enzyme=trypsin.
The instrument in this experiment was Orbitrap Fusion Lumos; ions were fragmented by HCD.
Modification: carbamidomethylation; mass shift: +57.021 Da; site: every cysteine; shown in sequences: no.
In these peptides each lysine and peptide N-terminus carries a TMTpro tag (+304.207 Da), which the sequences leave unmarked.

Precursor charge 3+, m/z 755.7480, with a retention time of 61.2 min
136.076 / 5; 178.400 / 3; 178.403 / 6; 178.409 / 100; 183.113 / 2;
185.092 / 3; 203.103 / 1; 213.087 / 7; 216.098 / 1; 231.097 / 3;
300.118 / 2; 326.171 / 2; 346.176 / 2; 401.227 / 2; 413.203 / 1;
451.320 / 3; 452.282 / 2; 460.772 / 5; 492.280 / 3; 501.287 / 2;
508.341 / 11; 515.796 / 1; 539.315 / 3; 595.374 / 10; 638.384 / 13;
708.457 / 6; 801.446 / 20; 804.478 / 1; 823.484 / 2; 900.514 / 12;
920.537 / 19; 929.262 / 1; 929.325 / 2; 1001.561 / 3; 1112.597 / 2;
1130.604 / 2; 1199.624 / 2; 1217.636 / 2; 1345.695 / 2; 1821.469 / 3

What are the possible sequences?
FSVYVTESQPDLSGK - very high

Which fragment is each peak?
801.446 -> b4, 920.537 -> y6, 638.384 -> b3, 900.514 -> b5, 508.341 -> y2, 595.374 -> y3, 213.087 -> int(PD), 708.457 -> y4, 136.076 -> Y immonium, 460.772 -> y6^2+, 539.315 -> b2, 1001.561 -> b6, 451.320 -> y1, 231.097 -> int(TE), 185.092 -> int(PD-CO), 823.484 -> y5, 1130.604 -> b7, 1199.624 -> b8-H2O, 1217.636 -> b8, 452.282 -> b1, 1345.695 -> b9, 1112.597 -> b7-H2O, 326.171 -> int(PDL), 216.098 -> int(SQ), 515.796 -> y7-H2O^2+, 413.203 -> int(PDLS), 203.103 -> int(TE-CO)

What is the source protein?
Translation initiation factor eIF2B subunit alpha (EIF2B1, Q14232), residues 148 to 162.

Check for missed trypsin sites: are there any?
No missed sites.

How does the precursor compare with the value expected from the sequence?
Error in ppm: +1.6 (calculated m/z 755.7468).